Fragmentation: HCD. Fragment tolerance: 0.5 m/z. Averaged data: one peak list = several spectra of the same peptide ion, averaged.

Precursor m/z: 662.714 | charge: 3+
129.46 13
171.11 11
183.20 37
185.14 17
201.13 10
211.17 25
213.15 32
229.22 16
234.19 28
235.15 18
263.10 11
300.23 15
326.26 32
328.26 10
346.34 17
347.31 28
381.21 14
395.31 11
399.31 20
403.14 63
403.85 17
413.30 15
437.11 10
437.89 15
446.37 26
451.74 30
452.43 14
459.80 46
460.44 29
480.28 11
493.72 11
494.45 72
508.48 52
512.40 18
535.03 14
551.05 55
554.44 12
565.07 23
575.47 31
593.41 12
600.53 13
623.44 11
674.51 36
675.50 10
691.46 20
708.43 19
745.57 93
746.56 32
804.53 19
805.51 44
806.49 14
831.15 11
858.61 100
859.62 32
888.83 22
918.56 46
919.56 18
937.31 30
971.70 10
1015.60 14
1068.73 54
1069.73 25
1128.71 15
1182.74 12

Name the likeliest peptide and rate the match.
1. LPDLVEHNPLIAVEVLSK	secure

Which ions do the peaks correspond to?
- y8, 858.61
- y7, 745.57
- b7(2+), 403.14
- y10, 1068.73
- b9(2+), 508.48
- b8(2+), 459.80
- b8, 918.56
- a2, 183.20
- y6, 674.51
- y7 iso1, 746.56
- b3, 326.26
- y8 iso1, 859.62
- y5, 575.47
- y17(2+), 937.31
- y2, 234.19
- y3, 347.31
- y4, 446.37
- b2, 211.17
- y10 iso1, 1069.73
- b10(2+), 565.07
- y16(2+), 888.83
- b7, 804.53
- b8 iso1, 919.56
- b10, 1128.71
- b9, 1015.60
- y10(2+), 535.03
- y11, 1182.74
- y15(3+), 554.44
- y15(2+), 831.15
- y6 iso1, 675.50
- y9, 971.70

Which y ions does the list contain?
y2, y3, y4, y5, y6, y7, y8, y9, y10, y11, y15, y16 and y17.

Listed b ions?
b2, b3, b7, b8, b9 and b10.

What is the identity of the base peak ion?
The identity of the m/z 858.61 peak is y8: the last 8 residues (IAVEVLSK), charge 1+.

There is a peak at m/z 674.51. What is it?
What appears at m/z 674.51 is y6, namely the last 6 residues (VEVLSK), charge 1+.